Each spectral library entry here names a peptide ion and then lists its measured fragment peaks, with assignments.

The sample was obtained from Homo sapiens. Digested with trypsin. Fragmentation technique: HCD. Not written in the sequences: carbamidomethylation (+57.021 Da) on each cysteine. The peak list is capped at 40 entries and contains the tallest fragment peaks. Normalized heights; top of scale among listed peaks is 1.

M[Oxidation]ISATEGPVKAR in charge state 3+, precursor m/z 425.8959
{627.394, 1.00} "y6";
{233.132, 0.82} "a2";
{314.201, 0.65} "y6++";
{169.134, 0.64};
{374.251, 0.44} "y3";
{570.381, 0.40};
{756.437, 0.35} "y7";
{429.246, 0.32} "y8++";
{508.280, 0.28} "y10++";
{473.320, 0.28} "y4";
{175.119, 0.24} "y1";
{857.484, 0.24} "y8";
{246.156, 0.23} "y2";
{131.082, 0.19} "internal SA-CO";
{285.690, 0.17} "y5++";
{261.127, 0.15} "b2";
{242.114, 0.15} "internal SAT-H2O";
{464.766, 0.15} "y9++";
{569.815, 0.14};
{159.077, 0.14} "internal SA";
{254.150, 0.13} "internal GPV";
{129.103, 0.13};
{369.717, 0.12} "y7-H2O++";
{499.276, 0.12} "y10-H2O++";
{380.214, 0.12};
{203.103, 0.11} "internal TE-CO";
{155.082, 0.11} "internal GP";
{231.098, 0.11} "internal TE";
{197.129, 0.11} "b2-CH4SO";
{141.102, 0.10};
{404.562, 0.10} "prec-CH4SO+++";
{282.145, 0.10};
{124.113, 0.09};
{513.275, 0.09};
{260.125, 0.08} "internal SAT";
{365.183, 0.08};
{217.137, 0.08};
{152.107, 0.07};
{642.307, 0.07} "b7-CH4SO";
{738.427, 0.07} "y7-H2O"
P(correct): 0.99

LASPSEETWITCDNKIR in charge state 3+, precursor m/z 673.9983
{129.102, 1.00};
{110.072, 0.91};
{906.445, 0.90} "y7";
{175.119, 0.68} "y1";
{185.128, 0.68} "b2";
{157.133, 0.68} "a2";
{120.081, 0.51};
{1064.537, 0.46};
{136.076, 0.44};
{1019.532, 0.43} "y8";
{159.092, 0.42} "imm W";
{285.134, 0.37};
{805.398, 0.36} "y6";
{185.092, 0.35};
{257.139, 0.32};
{157.097, 0.31};
{199.180, 0.28};
{530.341, 0.26} "y4";
{147.113, 0.26};
{1211.604, 0.25};
{1205.612, 0.23} "y9";
{272.169, 0.23};
{1023.468, 0.21};
{130.065, 0.20};
{102.055, 0.20} "imm E";
{645.368, 0.19} "y5";
{181.097, 0.19};
{664.342, 0.18};
{1306.658, 0.18} "y10";
{735.374, 0.17};
{101.072, 0.17};
{826.393, 0.16} "y13++";
{133.043, 0.16} "imm C(cam)";
{863.433, 0.16};
{130.086, 0.16};
{159.077, 0.16};
{217.081, 0.16};
{443.177, 0.16} "internal PSEE";
{215.139, 0.16};
{749.398, 0.15}
P(correct): 0.99

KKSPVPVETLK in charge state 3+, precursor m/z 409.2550
{256.681, 1.00};
{686.406, 0.74} "y6";
{248.167, 0.55};
{343.707, 0.32} "y6++";
{169.133, 0.25} "internal PV-CO";
{427.217, 0.25} "internal PVET";
{490.285, 0.23} "y4";
{589.353, 0.23} "y5";
{326.170, 0.21} "internal PVE";
{129.102, 0.18} "b2++";
{361.244, 0.16} "y3";
{198.633, 0.16};
{197.128, 0.14} "internal PV";
{147.112, 0.13} "y1";
{305.207, 0.11};
{472.275, 0.11} "y4-H2O";
{207.147, 0.11};
{341.181, 0.10};
{260.196, 0.09} "y2";
{130.086, 0.09} "y1-NH3";
{540.348, 0.09} "b5";
{522.292, 0.08} "internal PVPVE";
{221.144, 0.07} "b4++";
{344.229, 0.07} "b3";
{115.086, 0.06};
{441.280, 0.06} "b4";
{257.196, 0.06} "b2";
{384.259, 0.06};
{512.307, 0.06};
{330.165, 0.05} "internal VET";
{540.304, 0.05} "internal PVETL";
{185.092, 0.05} "internal SP";
{668.396, 0.05} "y6-H2O";
{225.656, 0.05};
{443.295, 0.05};
{327.202, 0.04} "b3-NH3";
{270.678, 0.04} "b5++";
{240.169, 0.04} "b2-NH3";
{175.118, 0.04};
{183.149, 0.04}
P(correct): 0.99